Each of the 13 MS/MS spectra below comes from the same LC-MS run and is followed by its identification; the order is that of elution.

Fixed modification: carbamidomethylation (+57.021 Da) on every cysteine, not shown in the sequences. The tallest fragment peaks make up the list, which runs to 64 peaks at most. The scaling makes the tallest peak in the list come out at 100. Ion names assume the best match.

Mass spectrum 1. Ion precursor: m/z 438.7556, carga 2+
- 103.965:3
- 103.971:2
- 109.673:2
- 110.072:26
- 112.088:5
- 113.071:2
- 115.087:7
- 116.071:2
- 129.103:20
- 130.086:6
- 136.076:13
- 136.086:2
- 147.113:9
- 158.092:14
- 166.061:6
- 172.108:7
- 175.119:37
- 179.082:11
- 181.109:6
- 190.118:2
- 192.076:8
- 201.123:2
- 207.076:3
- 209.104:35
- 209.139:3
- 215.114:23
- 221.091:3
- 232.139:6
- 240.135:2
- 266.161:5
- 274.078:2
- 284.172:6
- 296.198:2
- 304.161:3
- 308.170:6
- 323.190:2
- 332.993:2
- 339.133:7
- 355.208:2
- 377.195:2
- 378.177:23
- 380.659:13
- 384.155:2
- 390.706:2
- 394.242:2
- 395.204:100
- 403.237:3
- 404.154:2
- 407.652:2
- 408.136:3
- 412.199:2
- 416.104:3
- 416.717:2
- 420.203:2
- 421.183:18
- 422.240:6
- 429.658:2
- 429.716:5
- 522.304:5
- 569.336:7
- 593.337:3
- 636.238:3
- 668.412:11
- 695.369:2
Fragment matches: 110.072 imm. H | 129.103 y1-18 | 130.086 y1-17 | 147.113 y1 | 181.109 a2 | 209.104 b2 | 266.161 y2-18 | 284.172 y2 | 308.170 b3 | 355.208 y3 | 403.237 y7^2+ | 522.304 b5 | 569.336 y5 | 593.337 b6 | 668.412 y6
Potential peptides:
  AHVTLAHK | confident

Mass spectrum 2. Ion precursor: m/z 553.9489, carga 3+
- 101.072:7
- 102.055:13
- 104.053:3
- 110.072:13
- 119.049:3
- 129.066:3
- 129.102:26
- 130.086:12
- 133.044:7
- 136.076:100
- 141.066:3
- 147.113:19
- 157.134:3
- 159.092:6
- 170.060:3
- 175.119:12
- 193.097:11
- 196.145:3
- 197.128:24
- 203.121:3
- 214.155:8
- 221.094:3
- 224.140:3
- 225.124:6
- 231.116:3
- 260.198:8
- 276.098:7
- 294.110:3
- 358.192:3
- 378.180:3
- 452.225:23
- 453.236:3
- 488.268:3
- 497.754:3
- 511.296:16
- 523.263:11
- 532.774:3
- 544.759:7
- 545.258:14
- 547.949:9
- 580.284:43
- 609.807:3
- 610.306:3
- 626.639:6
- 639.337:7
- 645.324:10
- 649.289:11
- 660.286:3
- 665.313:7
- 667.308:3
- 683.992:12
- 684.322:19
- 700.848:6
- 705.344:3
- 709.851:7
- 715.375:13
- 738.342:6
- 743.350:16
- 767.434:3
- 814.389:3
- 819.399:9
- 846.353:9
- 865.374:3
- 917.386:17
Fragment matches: 101.072 a1 | 102.055 imm. E | 110.072 imm. H | 129.102 y1-18 | 130.086 y1-17 | 136.076 imm. Y | 147.113 y1 | 214.155 a2 | 224.140 b2-18 | 225.124 b2-17 | 260.198 y2 | 488.268 y8^2+ | 547.949 prec-18^3+ | 609.807 y10^2+ | 610.306 y10^2+ M+1 | 639.337 y5 | 645.324 y11^2+ | 667.308 b6-18 | 700.848 y12-18^2+ | 709.851 y12^2+ | 738.342 b7-18 | 767.434 y6
Potential peptides:
  QLEANEAHKSEYLK | confident

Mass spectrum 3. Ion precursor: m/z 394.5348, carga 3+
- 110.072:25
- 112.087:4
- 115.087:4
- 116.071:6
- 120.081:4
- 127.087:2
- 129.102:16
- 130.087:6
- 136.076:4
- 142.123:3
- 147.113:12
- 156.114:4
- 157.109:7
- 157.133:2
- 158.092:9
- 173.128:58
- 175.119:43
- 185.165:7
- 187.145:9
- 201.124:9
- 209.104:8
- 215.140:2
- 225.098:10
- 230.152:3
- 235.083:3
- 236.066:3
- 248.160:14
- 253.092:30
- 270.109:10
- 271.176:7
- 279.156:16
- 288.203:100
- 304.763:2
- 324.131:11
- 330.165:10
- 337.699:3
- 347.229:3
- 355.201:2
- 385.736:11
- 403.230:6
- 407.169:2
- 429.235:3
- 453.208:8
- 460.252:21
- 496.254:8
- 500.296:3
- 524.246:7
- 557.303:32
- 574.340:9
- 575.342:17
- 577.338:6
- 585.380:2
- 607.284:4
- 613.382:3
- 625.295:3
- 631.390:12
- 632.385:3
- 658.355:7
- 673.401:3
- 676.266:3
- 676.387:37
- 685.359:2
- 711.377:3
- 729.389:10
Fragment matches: 110.072 imm. H | 112.087 imm. R-17 | 157.109 y1-18 | 158.092 y1-17 | 173.128 a2 | 175.119 y1 | 201.124 b2 | 209.104 internal HA | 225.098 internal DH-28 | 253.092 internal DH | 270.109 internal PGD | 271.176 y2-17 | 279.156 y5^2+ | 288.203 y2 | 324.131 internal DHA | 403.230 y3 | 453.208 b4 | 460.252 y4 | 496.254 a5 | 524.246 b5 | 557.303 y5 | 607.284 b6-18 | 625.295 b6 | 658.355 y6 | 711.377 y7-18 | 729.389 y7
Potential peptides:
  SLDHATPGDIR | confident

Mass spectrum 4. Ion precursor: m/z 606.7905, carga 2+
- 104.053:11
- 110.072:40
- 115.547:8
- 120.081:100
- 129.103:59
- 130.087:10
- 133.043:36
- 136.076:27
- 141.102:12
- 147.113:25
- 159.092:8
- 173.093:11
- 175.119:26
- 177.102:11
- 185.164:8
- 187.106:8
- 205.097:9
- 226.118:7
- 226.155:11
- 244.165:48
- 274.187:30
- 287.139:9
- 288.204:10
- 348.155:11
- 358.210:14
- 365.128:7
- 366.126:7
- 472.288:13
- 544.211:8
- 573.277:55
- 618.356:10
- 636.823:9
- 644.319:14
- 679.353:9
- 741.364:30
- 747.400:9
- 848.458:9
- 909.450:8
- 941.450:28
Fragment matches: 120.081 imm. F | 129.103 y1-18 | 130.087 y1-17 | 133.043 imm. C(cam) | 147.113 y1 | 177.102 a2 | 205.097 b2 | 226.155 y2-18 | 244.165 y2 | 358.210 y3 | 365.128 b3 | 618.356 y5 | 747.400 y6 | 848.458 y7
Potential peptides:
  FGCTEFLNPK | confident

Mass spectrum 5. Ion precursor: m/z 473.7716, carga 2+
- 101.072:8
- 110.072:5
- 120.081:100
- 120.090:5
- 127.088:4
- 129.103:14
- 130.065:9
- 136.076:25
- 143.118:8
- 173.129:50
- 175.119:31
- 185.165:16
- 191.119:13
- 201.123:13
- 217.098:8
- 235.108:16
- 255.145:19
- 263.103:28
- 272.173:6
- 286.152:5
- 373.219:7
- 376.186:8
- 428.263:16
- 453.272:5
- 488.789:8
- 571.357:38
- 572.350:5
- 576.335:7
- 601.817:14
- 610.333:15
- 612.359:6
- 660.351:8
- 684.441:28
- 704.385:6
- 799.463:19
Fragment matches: 120.081 imm. F | 173.129 internal VT-28 | 175.119 y1 | 201.123 internal VT | 235.108 a2 | 255.145 y2-17 | 263.103 b2 | 272.173 y2 | 373.219 y3 | 376.186 b3 | 571.357 y5 | 684.441 y6 | 799.463 y7
Potential peptides:
  FDLVVTPR | confident

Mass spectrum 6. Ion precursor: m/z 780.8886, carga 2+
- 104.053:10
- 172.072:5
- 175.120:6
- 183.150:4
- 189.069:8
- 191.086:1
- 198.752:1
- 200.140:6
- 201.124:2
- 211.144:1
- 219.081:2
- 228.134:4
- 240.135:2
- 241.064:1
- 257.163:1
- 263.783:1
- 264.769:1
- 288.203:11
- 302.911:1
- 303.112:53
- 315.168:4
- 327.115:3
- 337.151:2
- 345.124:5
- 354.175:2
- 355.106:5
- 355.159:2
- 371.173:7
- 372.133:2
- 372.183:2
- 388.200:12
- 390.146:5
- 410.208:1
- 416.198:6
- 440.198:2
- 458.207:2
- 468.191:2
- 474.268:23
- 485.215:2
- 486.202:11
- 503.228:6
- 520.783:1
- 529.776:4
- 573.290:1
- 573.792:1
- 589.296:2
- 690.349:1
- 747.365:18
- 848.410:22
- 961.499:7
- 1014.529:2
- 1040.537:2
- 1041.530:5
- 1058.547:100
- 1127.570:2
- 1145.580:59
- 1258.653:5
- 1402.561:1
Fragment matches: 104.053 imm. M | 172.072 internal GN | 175.120 y1 | 183.150 internal PL-28 | 189.069 b2 | 200.140 internal NI-28 | 201.124 internal IS | 211.144 internal PL | 228.134 internal NI | 288.203 y2 | 303.112 b3 | 315.168 internal NIS | 388.200 a4 | 416.198 b4 | 474.268 y4 | 485.215 b5-18 | 486.202 b5-17 | 503.228 b5 | 529.776 y10^2+ | 573.290 y11^2+ | 573.792 y11^2+ M+1 | 589.296 y5 | 690.349 y6 | 747.365 y7 | 848.410 y8 | 961.499 y9 | 1040.537 y10-18 | 1041.530 y10-17 | 1058.547 y10 | 1127.570 y11-18 | 1145.580 y11 | 1258.653 y12
Potential peptides:
  MGNISPLTGTDGEIR | confident

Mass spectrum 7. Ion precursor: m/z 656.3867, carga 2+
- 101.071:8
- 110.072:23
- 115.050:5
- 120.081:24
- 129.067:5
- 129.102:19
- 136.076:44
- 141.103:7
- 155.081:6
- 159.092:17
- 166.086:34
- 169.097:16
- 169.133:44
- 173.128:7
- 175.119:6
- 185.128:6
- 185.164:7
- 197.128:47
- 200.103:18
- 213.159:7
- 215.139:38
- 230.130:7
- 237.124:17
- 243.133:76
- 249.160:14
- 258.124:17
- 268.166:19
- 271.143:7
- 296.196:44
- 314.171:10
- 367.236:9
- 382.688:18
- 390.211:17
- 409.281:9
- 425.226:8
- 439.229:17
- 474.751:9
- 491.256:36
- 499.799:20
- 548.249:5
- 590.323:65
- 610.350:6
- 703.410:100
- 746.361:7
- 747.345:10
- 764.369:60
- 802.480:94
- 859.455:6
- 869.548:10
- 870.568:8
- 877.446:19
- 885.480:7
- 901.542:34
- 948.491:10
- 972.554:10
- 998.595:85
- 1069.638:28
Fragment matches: 101.071 internal GA-28 | 129.067 internal GA | 141.103 internal AP-28 | 169.097 internal AP | 169.133 internal PV-28 | 175.119 y1 | 185.164 internal VI-28 | 197.128 internal PV | 213.159 internal VI | 215.139 a2 | 243.133 b2 | 268.166 internal APV | 296.196 internal PVV | 314.171 b3 | 367.236 internal APVV | 390.211 y4 | 409.281 internal PVVI | 491.256 y5 | 499.799 y10^2+ | 590.323 y6 | 703.410 y7 | 802.480 y8 | 901.542 y9 | 998.595 y10 | 1069.638 y11
Potential peptides:
  LEAPVVIVTGASR | confident

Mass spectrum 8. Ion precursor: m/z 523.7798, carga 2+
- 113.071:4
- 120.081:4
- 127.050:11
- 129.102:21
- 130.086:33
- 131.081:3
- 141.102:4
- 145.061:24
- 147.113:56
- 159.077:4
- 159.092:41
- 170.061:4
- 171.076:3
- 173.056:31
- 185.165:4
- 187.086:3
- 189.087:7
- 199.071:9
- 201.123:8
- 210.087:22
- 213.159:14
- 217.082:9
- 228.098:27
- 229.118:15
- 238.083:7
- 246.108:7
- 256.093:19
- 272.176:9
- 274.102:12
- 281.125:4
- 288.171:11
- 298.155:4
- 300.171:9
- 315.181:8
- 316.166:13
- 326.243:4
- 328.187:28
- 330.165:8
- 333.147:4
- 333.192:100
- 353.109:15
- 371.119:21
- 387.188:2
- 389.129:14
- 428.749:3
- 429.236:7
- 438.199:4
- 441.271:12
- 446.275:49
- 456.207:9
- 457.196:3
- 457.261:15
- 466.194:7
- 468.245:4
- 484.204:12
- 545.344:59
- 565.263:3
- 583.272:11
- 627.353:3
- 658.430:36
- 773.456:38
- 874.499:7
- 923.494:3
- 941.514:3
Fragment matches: 129.102 y1-18 | 130.086 y1-17 | 131.081 internal GT-28 | 145.061 a2 | 147.113 y1 | 159.077 internal GT | 159.092 imm. W | 173.056 b2 | 185.165 internal IV-28 | 189.087 internal TD-28 | 199.071 internal TD-18 | 201.123 internal DI-28 | 213.159 internal IV | 217.082 internal TD | 229.118 internal DI | 246.108 a3 | 256.093 b3-18 | 272.176 internal LW-28 | 274.102 b3 | 300.171 internal LW | 315.181 y2-18 | 316.166 y2-17 | 326.243 internal IVL | 328.187 internal DIV | 330.165 internal TDI | 333.192 y2 | 371.119 b4-18 | 387.188 internal GTDI | 389.129 b4 | 428.749 y7-18^2+ | 429.236 y7-17^2+ | 441.271 internal DIVL | 446.275 y3 | 457.261 y8-18^2+ | 484.204 b5-18 | 545.344 y4 | 583.272 b6-18 | 658.430 y5 | 773.456 y6 | 874.499 y7
Potential peptides:
  DGTDIVLWK | confident

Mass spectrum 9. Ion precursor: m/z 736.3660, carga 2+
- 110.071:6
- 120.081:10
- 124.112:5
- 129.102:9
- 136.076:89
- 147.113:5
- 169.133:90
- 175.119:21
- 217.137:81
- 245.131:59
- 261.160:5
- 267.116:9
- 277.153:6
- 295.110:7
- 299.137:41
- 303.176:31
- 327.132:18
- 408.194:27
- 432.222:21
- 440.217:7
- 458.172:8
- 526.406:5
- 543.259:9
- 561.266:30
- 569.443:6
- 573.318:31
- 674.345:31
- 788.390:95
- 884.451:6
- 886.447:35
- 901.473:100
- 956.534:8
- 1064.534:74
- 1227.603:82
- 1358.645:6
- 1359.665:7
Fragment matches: 136.076 imm. Y | 175.119 y1 | 217.137 a2 | 245.131 b2 | 267.116 internal MY-28 | 277.153 internal YL | 295.110 internal MY | 299.137 internal YY-28 | 303.176 y2 | 327.132 internal YY | 408.194 b3 | 432.222 y3 | 440.217 internal YYL | 458.172 internal MYY | 543.259 y4-18 | 561.266 y4 | 674.345 y5 | 788.390 y6 | 884.451 y7-17 | 901.473 y7 | 1064.534 y8 | 1227.603 y9 | 1358.645 y10
Potential peptides:
  LMYYLNLEEQR | confident

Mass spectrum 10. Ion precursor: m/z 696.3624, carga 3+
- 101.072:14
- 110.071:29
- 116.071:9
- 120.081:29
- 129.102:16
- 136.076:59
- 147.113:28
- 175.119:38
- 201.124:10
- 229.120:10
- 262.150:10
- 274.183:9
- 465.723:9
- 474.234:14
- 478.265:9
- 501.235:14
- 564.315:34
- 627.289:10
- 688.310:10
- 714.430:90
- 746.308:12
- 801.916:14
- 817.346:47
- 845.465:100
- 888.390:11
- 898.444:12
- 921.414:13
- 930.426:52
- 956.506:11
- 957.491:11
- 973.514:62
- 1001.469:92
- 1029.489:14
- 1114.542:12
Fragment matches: 101.072 imm. Q | 110.071 imm. H | 136.076 imm. Y | 175.119 y1 | 274.183 y2 | 465.723 b9^2+ | 501.235 b10^2+ | 714.430 y7 | 746.308 b7 | 817.346 b8 | 845.465 y8 | 898.444 b18-18^2+ | 930.426 b9 | 956.506 y9-17 | 973.514 y9 | 1001.469 b10 | 1114.542 b11
Potential peptides:
  YSTHGEAALAIQMGNGLVVR | fairly confident

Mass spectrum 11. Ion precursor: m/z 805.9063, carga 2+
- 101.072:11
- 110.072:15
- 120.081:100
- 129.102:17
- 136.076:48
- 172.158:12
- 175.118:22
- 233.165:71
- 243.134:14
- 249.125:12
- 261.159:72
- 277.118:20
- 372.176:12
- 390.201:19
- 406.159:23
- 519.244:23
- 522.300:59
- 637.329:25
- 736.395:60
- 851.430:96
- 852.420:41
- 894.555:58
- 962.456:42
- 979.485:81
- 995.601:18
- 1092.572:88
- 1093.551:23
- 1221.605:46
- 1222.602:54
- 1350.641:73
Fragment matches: 101.072 imm. Q | 120.081 imm. F | 136.076 imm. Y | 175.118 y1 | 233.165 a2 | 243.134 internal EL | 261.159 b2 | 277.118 internal FE | 372.176 internal EEL | 390.201 b3 | 406.159 internal FEE | 519.244 b4 | 522.300 y4 | 637.329 y5 | 736.395 y6 | 851.430 y7 | 962.456 y8-17 | 979.485 y8 | 1092.572 y9 | 1221.605 y10 | 1222.602 y10 M+1 | 1350.641 y11
Potential peptides:
  IFEELQDVDYLAR | confident

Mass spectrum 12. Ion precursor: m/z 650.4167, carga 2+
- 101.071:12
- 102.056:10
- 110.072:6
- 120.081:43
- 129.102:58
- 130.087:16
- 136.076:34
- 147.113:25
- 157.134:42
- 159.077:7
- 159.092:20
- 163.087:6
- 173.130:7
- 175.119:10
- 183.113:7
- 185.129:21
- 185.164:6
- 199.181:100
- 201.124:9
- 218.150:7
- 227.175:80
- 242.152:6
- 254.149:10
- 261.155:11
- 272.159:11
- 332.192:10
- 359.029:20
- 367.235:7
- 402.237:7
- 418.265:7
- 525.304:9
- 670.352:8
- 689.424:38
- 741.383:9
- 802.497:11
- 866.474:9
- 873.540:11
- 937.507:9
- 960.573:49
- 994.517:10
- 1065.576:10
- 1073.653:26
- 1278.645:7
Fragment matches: 129.102 y1-18 | 130.087 y1-17 | 147.113 y1 | 157.134 internal AL-28 | 159.077 internal SA | 185.129 internal AL | 199.181 a2 | 201.124 y2-17 | 218.150 y2 | 227.175 b2 | 254.149 internal LSA-18 | 272.159 internal LSA | 418.265 y4 | 689.424 y7 | 802.497 y8 | 873.540 y9 | 960.573 y10 | 1073.653 y11
Potential peptides:
  LLLSALSALSLAK | confident

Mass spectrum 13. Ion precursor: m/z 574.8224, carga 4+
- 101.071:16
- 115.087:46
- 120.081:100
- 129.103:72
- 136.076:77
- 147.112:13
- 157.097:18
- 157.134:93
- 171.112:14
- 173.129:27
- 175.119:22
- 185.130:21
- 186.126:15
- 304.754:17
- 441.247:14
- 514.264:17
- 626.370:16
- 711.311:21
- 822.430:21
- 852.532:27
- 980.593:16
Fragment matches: 101.071 imm. Q | 120.081 imm. F | 129.103 y1-18 | 136.076 imm. Y | 147.112 y1 | 157.097 internal GV | 157.134 a2 | 185.130 b2 | 186.126 internal GK | 441.247 b6 | 626.370 y5 | 822.430 y14^2+ | 852.532 y7 | 980.593 y8
Potential peptides:
  AIAGAGVLSGYDQLQILFFGKK | fairly confident

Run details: Digestion protease: trypsin. Spectra from Q Exactive.